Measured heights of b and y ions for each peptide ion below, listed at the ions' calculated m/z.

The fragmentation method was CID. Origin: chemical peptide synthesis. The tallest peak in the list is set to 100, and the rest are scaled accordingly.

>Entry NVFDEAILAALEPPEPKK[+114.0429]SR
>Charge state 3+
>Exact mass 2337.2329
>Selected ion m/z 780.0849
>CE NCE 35
             m/z    intensity (%)       Annotation
--------------------------------------------------
          361.19                4               b3
          365.22                2             y5^2
          476.21                2               b4
          478.27                4             y7^2
          504.29                2               y3
          526.80               89             y8^2
          591.32               19             y9^2
          605.26                2               b5
          647.86               24            y10^2
          676.29                4               b6
          683.38               45            y11^2
          718.90               54            y12^2
          729.44                6               y5
          789.38                3               b7
          831.98               14            y14^2
          858.48                2               y6
          867.50               20            y15^2
          902.46                6               b8
          932.02                7            y16^2
          955.53                3               y7
          973.50                7               b9
          989.53               20            y17^2
         1044.54                6              b10
         1052.58               11               y8
         1063.07              100            y18^2
         1112.60                1            y19^2
         1157.62                5              b11
         1181.63                1               y9
         1286.66                8              b12

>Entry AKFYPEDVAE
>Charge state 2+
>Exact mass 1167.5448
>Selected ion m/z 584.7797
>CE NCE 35
             m/z    intensity (%)       Annotation
--------------------------------------------------
          200.14                2               b2
          219.10               10               y2
          304.17                1             b5^2
          318.17                2               y3
          347.21                3               b3
          426.20                2             b7^2
          433.19                3               y4
          475.73                9             b8^2
          510.27               89               b4
          511.25               44             b9^2
          549.26                4             y9^2
          562.24               20               y5
          607.32                5               b5
          659.29              100               y6
          736.37                8               b6
          822.35                5               y7
          851.39                6               b7
          950.46               29               b8
          969.42                6               y8
         1021.50               31               b9

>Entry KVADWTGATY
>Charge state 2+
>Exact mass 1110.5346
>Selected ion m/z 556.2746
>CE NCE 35
             m/z    intensity (%)       Annotation
--------------------------------------------------
          182.08               36               y1
          228.17                3               b2
          283.13               57               y2
          299.21                8               b3
          354.17                3               y3
          411.19                6               y4
          414.23               15               b4
          415.21                6             b8^2
          465.74               46             b9^2
          512.24               28               y5
          600.31               28               b5
          698.31               13               y6
          701.36               21               b6
          758.38                7               b7
          813.34               10               y7
          829.42               92               b8
          884.38                8               y8
          930.47              100               b9
          983.45                1               y9

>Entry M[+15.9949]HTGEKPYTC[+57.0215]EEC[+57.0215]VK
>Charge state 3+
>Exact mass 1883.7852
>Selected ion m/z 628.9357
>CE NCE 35
             m/z    intensity (%)       Annotation
--------------------------------------------------
          193.58                2             b3^2
          203.61                2             y3^2
          222.09                2             b4^2
          285.10               25               b2
          286.61                4             b5^2
          386.15                5               b3
          406.21                3               y3
          412.67                2             y6^2
          443.17                1               b4
          463.19                2             y7^2
          480.72                3             b8^2
          531.24                3             b9^2
          535.25                9               y4
          544.72                2             y8^2
          572.21                9               b5
          593.25               43             y9^2
          611.26               23            b10^2
          657.30               13            y10^2
          664.30                6               y5
          675.78                3            b11^2
          700.31                5               b6
          721.82                4            y11^2
          740.30                5            b12^2
          750.33               56            y12^2
          797.36                3               b7
          800.85              100            y13^2
          820.31                5            b13^2
          824.33               10               y6
          869.85               12            b14^2
          925.38               11               y7
          960.42                2               b8
         1088.44                2               y8
         1185.49               12               y9

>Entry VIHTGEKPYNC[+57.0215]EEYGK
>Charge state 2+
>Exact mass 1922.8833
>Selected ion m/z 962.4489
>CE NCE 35
             m/z    intensity (%)       Annotation
--------------------------------------------------
          350.22               13               b3
          367.20               12               y3
          451.27                9               b4
          496.24                7               y4
          508.29                4               b5
          625.28                4               y5
          637.33               29               b6
          714.83                2            b12^2
          737.32                2            y12^2
          765.43               37               b7
          779.35               12            b13^2
          785.31                9               y6
          787.84               11            y13^2
          856.37               99            y14^2
          860.89               23            b14^2
          862.48                3               b8
          889.40               19            b15^2
          899.36               13               y7
          912.91               11            y15^2
         1025.54                8               b9
         1062.42                4               y8
         1139.58                7              b10
         1159.47              100               y9
         1287.57               30              y10
         1299.61                4              b11
         1416.61                8              y11
         1428.66               13              b12
         1473.63               25              y12
         1557.70               24              b13
         1574.68               21              y13
         1711.74                3              y14
         1720.76                5              b14

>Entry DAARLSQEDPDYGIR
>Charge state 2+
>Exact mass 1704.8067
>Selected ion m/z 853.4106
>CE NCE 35
             m/z    intensity (%)       Annotation
--------------------------------------------------
          508.29               56               y4
          720.37               87               y6
          795.90               32            y14^2
          835.39                4               y7
          871.43               15               b8
          986.45              100               b9
         1083.51                4              b10
         1179.53                2              y10
         1198.53               32              b11
         1292.61                2              y11

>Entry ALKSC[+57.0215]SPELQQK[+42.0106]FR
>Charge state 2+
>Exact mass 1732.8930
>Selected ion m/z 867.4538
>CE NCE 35
             m/z    intensity (%)       Annotation
--------------------------------------------------
          313.22                2               b3
          322.19                4               y2
          400.26                7               b4
          492.29                9               y3
          544.30                2             y8^2
          560.29                9               b5
          587.81                2             y9^2
          620.35               17               y4
          621.81                4            b11^2
          647.32               22               b6
          711.35                2            y11^2
          748.41               20               y5
          775.39               92            y12^2
          780.40                1            b13^2
          831.94                9            y13^2
          861.49               15               y6
          873.41                1               b8
          986.50                9               b9
          990.54                3               y7
         1087.59              100               y8
         1114.56                9              b10
         1174.62               50               y9
         1242.61                6              b11
         1334.65               35              y10
         1412.72                5              b12
         1421.68               75              y11
         1549.78                1              y12
         1559.79                8              b13

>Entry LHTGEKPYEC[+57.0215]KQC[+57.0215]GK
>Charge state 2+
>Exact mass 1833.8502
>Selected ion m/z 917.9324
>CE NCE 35
             m/z    intensity (%)       Annotation
--------------------------------------------------
          352.20               10               b3
          364.16                8               y3
          492.22                5               y4
          538.26               17               b5
          585.26                1             y9^2
          620.32                6               y5
          649.30                5            y10^2
          666.36               25               b6
          672.32                2            b11^2
          736.35                7            b12^2
          742.34                5            y12^2
          763.41                8               b7
          780.35               16               y6
          792.86               55            y13^2
          816.37                5            b13^2
          844.88               26            b14^2
          861.39               12            y14^2
          909.39              100               y7
          926.47                4               b8
         1055.52               19               b9
         1072.46                3               y8
         1169.51               98               y9
         1215.55                2              b10
         1297.60               18              y10
         1343.64               10              b11
         1471.70                7              b12
         1483.67               17              y12
         1584.71               14              y13